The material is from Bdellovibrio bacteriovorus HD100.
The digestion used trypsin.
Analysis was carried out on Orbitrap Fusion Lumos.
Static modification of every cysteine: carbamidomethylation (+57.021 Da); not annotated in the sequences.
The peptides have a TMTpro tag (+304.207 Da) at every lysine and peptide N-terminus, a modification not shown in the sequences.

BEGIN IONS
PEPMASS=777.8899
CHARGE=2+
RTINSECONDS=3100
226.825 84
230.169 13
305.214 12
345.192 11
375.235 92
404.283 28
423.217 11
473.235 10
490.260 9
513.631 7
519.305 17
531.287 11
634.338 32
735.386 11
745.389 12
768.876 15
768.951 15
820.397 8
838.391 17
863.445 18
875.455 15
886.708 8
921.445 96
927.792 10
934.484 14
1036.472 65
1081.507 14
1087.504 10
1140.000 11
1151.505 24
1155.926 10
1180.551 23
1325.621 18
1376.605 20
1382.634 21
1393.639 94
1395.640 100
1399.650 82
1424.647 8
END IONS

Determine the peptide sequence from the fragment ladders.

Precursor m/z 777.8899 at 2+ works out to 1553.765 Da neutral mass.

The y series goes from the C-terminus, and its starting value is water plus a proton (19.018):
y? 375.235: +356.217 = a gap, not read here
y? 490.260: +115.025 = D
y? 820.397: +330.137 = a gap, not read here
y? 921.445: +101.048 = T
y? 1036.472: +115.027 = D
y? 1151.505: +115.033 = D
Spacing between the final y ion and MH+: 403.27 = V with the terminal +304.21

b series, read from the N-terminus, beginning at a proton (1.007):
b1 404.283: +403.276 = V with the terminal +304.21
b2 519.305: +115.022 = D
b3 634.338: +115.033 = D
b4 735.386: +101.048 = T
b5 863.445: +128.059 = Q
b6 934.484: +71.039 = A
b8 1180.551: +246.067 = a gap that fits D + M (order open)
Step from the final b ion to the whole peptide (MH+ - H2O): 356.21 = a gap, not read here

From b 934.484, y 490.260 and the neutral mass: 131.04 = M

Combined: VDDTQAMD(356.217 Da). These steps give only the mass of each gap.

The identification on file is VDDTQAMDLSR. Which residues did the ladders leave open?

The gap of 356.217 is LSR, calculated 356.217.
Total: 1553.768 Da calculated, 1553.765 Da from the precursor.

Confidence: 0.99
Peaks accounted for: 305.21 = tag ion, 375.24 = y(3), 404.28 = b(1), 473.24 = y(4)-NH3, 490.26 = y(4), 519.31 = b(2), 634.34 = b(3), 735.39 = b(4), 768.88 = parent-H2O(2+), 820.40 = y(7), 863.45 = b(5), 921.45 = y(8), 934.48 = b(6), 1036.47 = y(9), 1151.51 = y(10), 1180.55 = b(8)